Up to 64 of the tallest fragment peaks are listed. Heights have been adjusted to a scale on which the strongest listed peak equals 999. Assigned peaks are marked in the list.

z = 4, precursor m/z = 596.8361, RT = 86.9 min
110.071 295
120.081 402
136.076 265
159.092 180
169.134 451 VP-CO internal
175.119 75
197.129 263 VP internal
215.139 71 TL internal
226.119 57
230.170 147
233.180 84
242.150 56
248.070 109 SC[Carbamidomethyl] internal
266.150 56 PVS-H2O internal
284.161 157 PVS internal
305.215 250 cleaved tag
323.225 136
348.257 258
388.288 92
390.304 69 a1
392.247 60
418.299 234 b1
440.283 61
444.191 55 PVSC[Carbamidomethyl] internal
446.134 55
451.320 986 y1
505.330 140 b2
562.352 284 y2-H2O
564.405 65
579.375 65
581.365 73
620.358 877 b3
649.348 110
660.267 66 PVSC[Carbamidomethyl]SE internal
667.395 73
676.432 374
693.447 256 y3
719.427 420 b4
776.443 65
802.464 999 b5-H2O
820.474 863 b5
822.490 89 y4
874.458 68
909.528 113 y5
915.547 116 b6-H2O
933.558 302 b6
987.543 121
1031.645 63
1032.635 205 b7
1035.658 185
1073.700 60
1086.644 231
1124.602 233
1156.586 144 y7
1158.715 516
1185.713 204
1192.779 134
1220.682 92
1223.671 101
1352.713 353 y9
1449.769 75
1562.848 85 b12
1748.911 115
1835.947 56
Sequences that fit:
* [TMTpro]-LSDVTLVPVSC[Carbamidomethyl]SELEK[TMTpro] (99%)
Chemical formula: C92[13C]14H180N20[15N]4O34S | Calculated monoisotopic mass: 2383.3166 Da | Error: -0.5 ppm | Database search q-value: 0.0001 | Source protein: Putative hydrolase DDAH2 (Ddah2, Q6MG60) | Taxon: Rattus norvegicus | Precursor neutral mass: 2383.315 Da | Stretches of unproven order: P8-V9, S10-C11, L14-E15

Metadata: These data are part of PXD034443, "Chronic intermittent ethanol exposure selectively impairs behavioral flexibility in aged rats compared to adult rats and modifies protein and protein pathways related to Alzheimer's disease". The biological source of the sample is Rattus norvegicus. The sample: material: hippocampus; time: aged (70 weeks old at start); tmt mix: ethanol gavage and water gavage rats; fraction: 3. The protease used was trypsin. For these measurements the instrument was Q Exactive HF.